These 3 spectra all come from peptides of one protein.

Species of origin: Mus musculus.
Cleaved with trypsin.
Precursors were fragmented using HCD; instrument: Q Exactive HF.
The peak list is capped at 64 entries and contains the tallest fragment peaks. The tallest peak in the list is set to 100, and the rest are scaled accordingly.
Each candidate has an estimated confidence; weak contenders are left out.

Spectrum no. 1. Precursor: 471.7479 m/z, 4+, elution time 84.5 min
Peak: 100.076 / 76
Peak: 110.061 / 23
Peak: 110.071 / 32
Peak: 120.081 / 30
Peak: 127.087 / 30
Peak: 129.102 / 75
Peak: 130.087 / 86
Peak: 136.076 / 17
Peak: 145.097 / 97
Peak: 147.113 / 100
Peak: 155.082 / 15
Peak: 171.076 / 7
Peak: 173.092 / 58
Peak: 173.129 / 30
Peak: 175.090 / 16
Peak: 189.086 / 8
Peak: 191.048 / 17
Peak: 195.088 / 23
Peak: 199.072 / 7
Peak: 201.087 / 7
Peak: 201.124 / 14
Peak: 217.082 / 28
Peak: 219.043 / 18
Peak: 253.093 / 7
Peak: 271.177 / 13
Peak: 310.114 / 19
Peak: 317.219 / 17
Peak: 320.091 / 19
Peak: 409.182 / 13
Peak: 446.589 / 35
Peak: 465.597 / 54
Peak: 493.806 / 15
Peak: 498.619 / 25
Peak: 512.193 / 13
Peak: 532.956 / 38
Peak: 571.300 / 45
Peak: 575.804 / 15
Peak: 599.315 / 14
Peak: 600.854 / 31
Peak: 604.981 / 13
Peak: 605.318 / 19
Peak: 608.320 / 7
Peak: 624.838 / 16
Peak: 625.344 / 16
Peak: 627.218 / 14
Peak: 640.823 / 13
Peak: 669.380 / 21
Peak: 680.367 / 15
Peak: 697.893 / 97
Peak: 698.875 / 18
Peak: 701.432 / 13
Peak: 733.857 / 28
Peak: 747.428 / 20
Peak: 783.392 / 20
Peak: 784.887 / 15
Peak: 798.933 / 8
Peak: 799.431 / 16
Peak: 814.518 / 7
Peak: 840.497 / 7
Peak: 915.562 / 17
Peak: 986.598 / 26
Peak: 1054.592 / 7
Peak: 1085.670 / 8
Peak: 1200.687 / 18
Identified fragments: {"110.07": "immonium H", "129.10": "y1-H2O", "130.09": "y1-NH3", "145.10": "a2", "147.11": "y1", "155.08": "b2-H2O", "173.09": "b2", "189.09": "int(TD-CO)", "191.05": "int(DC-CO)", "195.09": "int(GH)", "199.07": "int(TD-H2O)", "217.08": "int(TD)", "219.04": "int(DC)", "253.09": "int(HD)", "310.11": "int(GHD)", "317.22": "y3", "320.09": "int(TDC)", "409.18": "int(VGHD)", "446.59": "y12(3+)", "465.60": "y13(3+)", "493.81": "y9(2+)", "498.62": "y14(3+)", "532.96": "y15(3+)", "571.30": "y16(3+)", "600.85": "y11(2+)", "604.98": "y17(3+)", "605.32": "y17(3+) isotope", "669.38": "y12(2+)", "697.89": "y13(2+)", "701.43": "y6", "747.43": "y14(2+)", "798.93": "y15(2+)", "814.52": "y7", "915.56": "y8", "986.60": "y9", "1085.67": "y10", "1200.69": "y11"}
Putative peptide: ATDCVGHDVATLLRDAVK
Chance of being right: 0.99

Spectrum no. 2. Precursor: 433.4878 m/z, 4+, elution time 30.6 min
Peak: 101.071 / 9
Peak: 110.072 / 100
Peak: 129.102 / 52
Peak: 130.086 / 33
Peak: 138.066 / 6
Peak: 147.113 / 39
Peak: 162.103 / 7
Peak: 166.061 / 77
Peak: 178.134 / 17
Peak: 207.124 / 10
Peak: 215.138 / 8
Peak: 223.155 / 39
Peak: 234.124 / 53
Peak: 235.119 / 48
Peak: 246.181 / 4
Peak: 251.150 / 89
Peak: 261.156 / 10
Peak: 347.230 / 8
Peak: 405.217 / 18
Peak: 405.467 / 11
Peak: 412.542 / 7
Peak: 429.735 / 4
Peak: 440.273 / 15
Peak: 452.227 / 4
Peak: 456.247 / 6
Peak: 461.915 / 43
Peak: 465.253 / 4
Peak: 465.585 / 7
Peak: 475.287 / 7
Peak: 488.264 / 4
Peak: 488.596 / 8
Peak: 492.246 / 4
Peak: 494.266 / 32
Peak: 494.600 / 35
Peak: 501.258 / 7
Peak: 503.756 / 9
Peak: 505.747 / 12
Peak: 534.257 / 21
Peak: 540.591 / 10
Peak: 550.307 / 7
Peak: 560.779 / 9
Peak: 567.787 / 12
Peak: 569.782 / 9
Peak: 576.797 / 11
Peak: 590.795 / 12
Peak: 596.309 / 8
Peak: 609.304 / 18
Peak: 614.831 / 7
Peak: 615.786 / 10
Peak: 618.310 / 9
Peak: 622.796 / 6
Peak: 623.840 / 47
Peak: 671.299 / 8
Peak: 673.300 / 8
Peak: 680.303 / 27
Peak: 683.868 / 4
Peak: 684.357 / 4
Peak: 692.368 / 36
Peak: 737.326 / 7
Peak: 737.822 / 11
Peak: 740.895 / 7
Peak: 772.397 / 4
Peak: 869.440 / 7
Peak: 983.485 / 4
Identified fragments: {"101.07": "immonium Q", "110.07": "immonium H", "129.10": "y1-H2O", "130.09": "y1-NH3", "147.11": "y1", "207.12": "int(HP-CO)", "223.16": "a2", "235.12": "int(HP)", "246.18": "y2", "251.15": "b2", "347.23": "y3", "405.22": "y13(4+)", "405.47": "y13(4+) isotope", "461.92": "y11(3+)", "475.29": "y4", "488.26": "int(SRIM)", "494.27": "y12(3+)", "494.60": "y12(3+) isotope", "550.31": "y9(2+)", "614.83": "y10-H2O(2+)", "623.84": "y10(2+)", "692.37": "y11(2+)", "740.90": "y12(2+)"}
Putative peptide: LHPHFSRIMHQTVK
Chance of being right: 0.99

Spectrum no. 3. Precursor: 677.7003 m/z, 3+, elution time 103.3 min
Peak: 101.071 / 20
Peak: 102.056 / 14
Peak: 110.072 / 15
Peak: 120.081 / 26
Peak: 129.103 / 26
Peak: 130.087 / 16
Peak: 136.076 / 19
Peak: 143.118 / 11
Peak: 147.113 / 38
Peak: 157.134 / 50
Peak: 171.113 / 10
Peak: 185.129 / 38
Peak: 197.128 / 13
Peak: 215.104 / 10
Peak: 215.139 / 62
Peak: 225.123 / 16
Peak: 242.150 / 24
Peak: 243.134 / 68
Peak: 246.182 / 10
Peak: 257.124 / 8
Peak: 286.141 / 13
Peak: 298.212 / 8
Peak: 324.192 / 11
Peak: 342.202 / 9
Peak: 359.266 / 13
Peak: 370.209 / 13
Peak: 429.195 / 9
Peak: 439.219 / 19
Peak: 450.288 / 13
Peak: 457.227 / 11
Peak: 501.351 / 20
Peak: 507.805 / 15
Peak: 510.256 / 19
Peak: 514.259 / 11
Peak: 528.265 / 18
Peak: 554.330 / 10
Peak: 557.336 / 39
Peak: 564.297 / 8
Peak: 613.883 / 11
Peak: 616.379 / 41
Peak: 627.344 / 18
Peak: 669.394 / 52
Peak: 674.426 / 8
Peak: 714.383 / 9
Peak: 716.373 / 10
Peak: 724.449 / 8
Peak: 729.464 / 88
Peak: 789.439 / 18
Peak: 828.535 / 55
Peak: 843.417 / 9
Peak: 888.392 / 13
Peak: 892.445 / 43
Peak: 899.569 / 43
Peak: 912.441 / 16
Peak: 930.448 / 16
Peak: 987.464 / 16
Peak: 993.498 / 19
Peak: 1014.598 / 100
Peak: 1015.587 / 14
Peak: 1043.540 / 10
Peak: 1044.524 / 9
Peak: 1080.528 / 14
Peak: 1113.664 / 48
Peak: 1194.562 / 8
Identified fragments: {"101.07": "immonium Q", "129.10": "y1-H2O", "130.09": "y1-NH3", "147.11": "y1", "157.13": "a2", "185.13": "b2", "246.18": "y2", "298.21": "b3", "359.27": "y3", "370.21": "int(LQQ)", "554.33": "b5", "724.45": "b7", "789.44": "y7", "892.45": "y8", "993.50": "y9", "1080.53": "y10", "1194.56": "y11"}
Putative peptide: AILQQLGLNSTCDDSILVK
Chance of being right: 0.99

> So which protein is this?
Hexokinase-1 (Hk1, P17710).

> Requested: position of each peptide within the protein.
ATDCVGHDVATLLRDAVK (681-698), AILQQLGLNSTCDDSILVK (858-876), LHPHFSRIMHQTVK (923-936).

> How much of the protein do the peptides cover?
Sequence coverage: 51/974 residues, 5%.